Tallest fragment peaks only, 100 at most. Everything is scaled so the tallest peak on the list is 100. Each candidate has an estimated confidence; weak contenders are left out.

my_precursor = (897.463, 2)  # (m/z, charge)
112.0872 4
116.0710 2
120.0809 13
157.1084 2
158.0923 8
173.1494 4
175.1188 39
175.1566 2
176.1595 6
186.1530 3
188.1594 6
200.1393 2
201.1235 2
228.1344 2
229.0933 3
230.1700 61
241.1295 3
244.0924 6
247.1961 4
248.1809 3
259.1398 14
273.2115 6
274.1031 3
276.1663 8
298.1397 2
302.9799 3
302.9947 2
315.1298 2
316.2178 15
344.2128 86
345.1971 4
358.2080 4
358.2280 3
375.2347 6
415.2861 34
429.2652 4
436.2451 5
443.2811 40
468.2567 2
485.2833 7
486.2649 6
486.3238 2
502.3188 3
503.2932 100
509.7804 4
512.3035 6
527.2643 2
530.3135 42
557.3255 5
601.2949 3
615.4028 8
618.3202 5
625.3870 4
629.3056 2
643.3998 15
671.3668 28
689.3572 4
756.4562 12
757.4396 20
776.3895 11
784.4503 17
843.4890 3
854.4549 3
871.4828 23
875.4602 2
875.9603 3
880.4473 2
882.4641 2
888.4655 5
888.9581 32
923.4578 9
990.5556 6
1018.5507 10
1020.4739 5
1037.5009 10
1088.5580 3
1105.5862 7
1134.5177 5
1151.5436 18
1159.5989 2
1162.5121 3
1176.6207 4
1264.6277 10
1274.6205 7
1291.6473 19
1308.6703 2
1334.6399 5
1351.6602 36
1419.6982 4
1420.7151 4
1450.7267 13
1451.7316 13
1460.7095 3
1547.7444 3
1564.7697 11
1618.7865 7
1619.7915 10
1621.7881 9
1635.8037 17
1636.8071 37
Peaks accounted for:
mz,ion
175.1188,y1
276.1663,y2
375.2347,y3
503.2932,y4
618.3202,y5
689.3572,y6
776.3895,y7
923.4578,y8
1037.5009,y9
1151.5436,y10
1264.6277,y11
1351.6602,y12
1450.7267,y13
344.2128,b1
443.2811,b2
530.3135,b3
643.3998,b4
757.4396,b5
871.4828,b6
1018.5507,b7
1105.5862,b8
1176.6207,b9
1291.6473,b10
1419.6982,b11
157.1084,y1-H2O
158.0923,y1-NH3
259.1398,y2-NH3
358.2080,y3-NH3
485.2833,y4-H2O
486.2649,y4-NH3
601.2949,y5-NH3
1020.4739,y9-NH3
1134.5177,y10-NH3
1334.6399,y12-NH3
512.3035,b3-H2O
625.3870,b4-H2O
854.4549,b6-NH3
1088.5580,b8-NH3
1159.5989,b9-NH3
1274.6205,b10-NH3
316.2178,a1
415.2861,a2
502.3188,a3
615.4028,a4
843.4890,a6
990.5556,a7
888.4655,precursor-H2O 2+
888.9581,precursor-NH3 2+
200.1393,internal LN-CO
201.1235,internal SL
228.1344,internal LN
229.0933,internal NN
244.0924,internal DQ
274.1031,internal SAD
315.1298,internal ADQ
112.0872,immonium R-NH3
120.0809,immonium F
230.1700,tag ion
1451.7316,y13 iso1
Proposed peptide: (+229.16)-NVSLNNFSADQVTR (confidence 99%)
Modified residues: a TMT 6/10/11-plex tag on the N-terminus
Monoisotopic mass: 1792.9271 Da
Share of listed intensity explained: 77%
Backbone bonds with an ion: 13 of 13
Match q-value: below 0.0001
Measured neutral mass: 1792.911 Da
Order not fixed by the main ion series: none

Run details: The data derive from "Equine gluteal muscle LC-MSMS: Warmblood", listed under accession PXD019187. Sample species: Equus caballus. Experimental condition: strain: Warmblood; material: gluteus medius muscle; mixed groups: myofibrillar myopathy and control horses in one TMT10 set; extract: RIPA buffer protein extract, tryptic peptides. Protease for the digest: trypsin. MS used: Q Exactive HF.